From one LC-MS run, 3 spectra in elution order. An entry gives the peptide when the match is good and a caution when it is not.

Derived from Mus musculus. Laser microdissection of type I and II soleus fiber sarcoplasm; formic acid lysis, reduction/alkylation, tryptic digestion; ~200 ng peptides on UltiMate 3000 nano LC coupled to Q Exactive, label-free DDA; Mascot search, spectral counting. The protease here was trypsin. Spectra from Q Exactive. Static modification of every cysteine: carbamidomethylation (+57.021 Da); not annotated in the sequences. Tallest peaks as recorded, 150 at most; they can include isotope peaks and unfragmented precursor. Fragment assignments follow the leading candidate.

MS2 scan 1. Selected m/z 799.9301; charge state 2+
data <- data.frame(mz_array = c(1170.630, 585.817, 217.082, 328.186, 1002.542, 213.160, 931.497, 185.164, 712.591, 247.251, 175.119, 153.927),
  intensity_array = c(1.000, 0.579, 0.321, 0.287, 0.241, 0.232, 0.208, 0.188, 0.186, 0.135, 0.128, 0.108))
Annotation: 185.164 -> a2 | 213.160 -> b2 | 217.082 -> internal DT | 328.186 -> b3 | 585.817 -> y10^2 | 931.497 -> y7 | 1002.542 -> y8 | 1170.630 -> y10
Candidate sequences:
1) VLDTPAACQK[Formyl]LQVK, probability 35%
2) something else, probability 65%
Observed mass: 1597.846 Da

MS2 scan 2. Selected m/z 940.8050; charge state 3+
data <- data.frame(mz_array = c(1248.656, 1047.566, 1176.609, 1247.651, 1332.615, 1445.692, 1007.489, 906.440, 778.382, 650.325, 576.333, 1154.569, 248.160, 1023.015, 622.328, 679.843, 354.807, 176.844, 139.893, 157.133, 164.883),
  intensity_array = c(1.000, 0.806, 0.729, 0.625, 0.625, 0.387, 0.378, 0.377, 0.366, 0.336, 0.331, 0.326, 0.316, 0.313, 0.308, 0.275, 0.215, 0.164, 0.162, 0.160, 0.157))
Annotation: 157.133 -> a2 | 248.160 -> y2 | 576.333 -> y5 | 622.328 -> a6 | 650.325 -> b6 | 679.843 -> y12-NH3^2 | 778.382 -> b7 | 906.440 -> b8 | 1007.489 -> b9 | 1047.566 -> y9 | 1154.569 -> y20^2 | 1176.609 -> y10 | 1247.651 -> y11 | 1332.615 -> b12 | 1445.692 -> b13
Candidate sequences:
1) ALQEAHQQTLD[Dehydrated]DLQAEEDKVNTLTK, probability 45%
2) ALQEAHQQTLDD[Dehydrated]LQAEEDKVNTLTK, probability 45%
Observed mass: 2819.393 Da

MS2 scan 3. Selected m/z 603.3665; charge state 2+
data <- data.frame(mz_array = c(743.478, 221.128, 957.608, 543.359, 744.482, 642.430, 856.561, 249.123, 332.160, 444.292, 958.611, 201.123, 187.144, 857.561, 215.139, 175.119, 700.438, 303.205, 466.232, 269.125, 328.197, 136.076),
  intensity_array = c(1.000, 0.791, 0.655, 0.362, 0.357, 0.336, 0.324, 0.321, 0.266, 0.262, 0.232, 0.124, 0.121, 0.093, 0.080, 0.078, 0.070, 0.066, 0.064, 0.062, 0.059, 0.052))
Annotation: 175.119 -> y1 | 187.144 -> internal TI-CO | 201.123 -> internal TV | 215.139 -> internal TI | 221.128 -> a2 | 249.123 -> b2 | 328.197 -> y3-NH3 | 332.160 -> b3-H2O | 444.292 -> y4 | 543.359 -> y5 | 642.430 -> y6 | 743.478 -> y7 | 744.482 -> y7+i | 856.561 -> y8 | 857.561 -> y8+i | 957.608 -> y9 | 958.611 -> y9+i
Candidate sequences:
1) TFTITVVVIGR, probability 99%
PTMs: none
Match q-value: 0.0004
Source protein: Titin (Ttn, A2ASS6)
Observed mass: 1204.718 Da